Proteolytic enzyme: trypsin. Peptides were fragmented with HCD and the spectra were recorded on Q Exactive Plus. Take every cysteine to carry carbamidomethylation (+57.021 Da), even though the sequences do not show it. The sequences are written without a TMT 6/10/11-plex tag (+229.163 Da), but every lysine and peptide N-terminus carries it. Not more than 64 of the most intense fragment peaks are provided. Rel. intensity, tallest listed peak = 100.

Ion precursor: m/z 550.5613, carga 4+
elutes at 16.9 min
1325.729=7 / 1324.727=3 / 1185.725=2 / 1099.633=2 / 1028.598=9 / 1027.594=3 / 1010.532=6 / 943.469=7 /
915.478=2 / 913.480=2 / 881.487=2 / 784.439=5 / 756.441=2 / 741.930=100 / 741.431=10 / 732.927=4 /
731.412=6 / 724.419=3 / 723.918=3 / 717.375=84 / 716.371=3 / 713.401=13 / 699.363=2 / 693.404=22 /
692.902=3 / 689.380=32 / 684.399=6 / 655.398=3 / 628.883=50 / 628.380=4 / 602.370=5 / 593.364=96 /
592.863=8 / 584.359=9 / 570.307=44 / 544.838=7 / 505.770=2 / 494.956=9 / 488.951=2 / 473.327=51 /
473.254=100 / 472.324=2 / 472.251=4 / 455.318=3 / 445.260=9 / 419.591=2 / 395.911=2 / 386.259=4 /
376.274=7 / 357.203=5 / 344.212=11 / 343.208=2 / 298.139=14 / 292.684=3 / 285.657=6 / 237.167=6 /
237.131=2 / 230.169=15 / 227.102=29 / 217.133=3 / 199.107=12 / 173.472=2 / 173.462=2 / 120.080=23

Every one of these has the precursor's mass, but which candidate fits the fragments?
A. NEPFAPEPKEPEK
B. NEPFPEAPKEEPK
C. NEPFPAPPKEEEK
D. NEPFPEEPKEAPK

Result: B, NEPFPEAPKEEPK. The matched b and y ions number 13 for A, 19 for B, 8 for C and 13 for D.

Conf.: firm, 99%
Identified fragments: 120.080 is F immonium, 199.107 is internal EP-28, 227.102 is internal EP, 230.169 is whole tag, 237.167 is y2^2, 292.684 is y3-18^2, 298.139 is internal PEA, 344.212 is b1, 357.203 is y4-18^2, 376.274 is y1, 395.911 is y6^3, 419.591 is y7^3, 445.260 is a2, 455.318 is y2-18, 473.254 is b2, 473.327 is y2, 494.956 is y9^3, 544.838 is y5^2, 570.307 is b3, 584.359 is y3-18, 593.364 is y6^2, 602.370 is y3, 628.883 is y7^2, 655.398 is internal EAPK, 684.399 is y8-18^2, 689.380 is a4, 693.404 is y8^2, 699.363 is b4-18, 713.401 is y4-18, 717.375 is b4, 731.412 is y4, 732.927 is y9-18^2, 741.930 is y9^2, 881.487 is internal PEAPKE, 915.478 is a6, 943.469 is b6, 1185.725 is y6